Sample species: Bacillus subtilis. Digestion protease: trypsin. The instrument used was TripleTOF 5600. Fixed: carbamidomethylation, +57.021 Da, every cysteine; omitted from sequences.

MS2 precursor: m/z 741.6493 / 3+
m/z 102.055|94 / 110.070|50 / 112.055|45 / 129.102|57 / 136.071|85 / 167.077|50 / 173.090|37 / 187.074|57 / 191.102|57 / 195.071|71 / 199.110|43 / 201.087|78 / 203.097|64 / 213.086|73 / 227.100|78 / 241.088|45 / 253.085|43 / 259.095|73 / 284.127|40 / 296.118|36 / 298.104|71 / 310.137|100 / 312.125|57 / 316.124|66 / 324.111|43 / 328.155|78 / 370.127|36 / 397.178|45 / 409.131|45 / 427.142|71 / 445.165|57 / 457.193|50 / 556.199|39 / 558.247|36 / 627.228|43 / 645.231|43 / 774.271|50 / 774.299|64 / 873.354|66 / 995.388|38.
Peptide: Q[+0.9840]GEEEAEVAEETAPETETTTA
Match confidence: 75%
Close rivals: another sequence or form 25%
Measured neutral mass: 2221.926 Da
Assignments:
102.055: a1
173.090: y2-H2O
187.074: b2
191.102: y2
298.104: b3-H2O
427.142: b4-H2O
445.165: b4
457.193: internal PETE
556.199: b5-H2O
627.228: b6-H2O
645.231: b6
774.271: b7
873.354: b8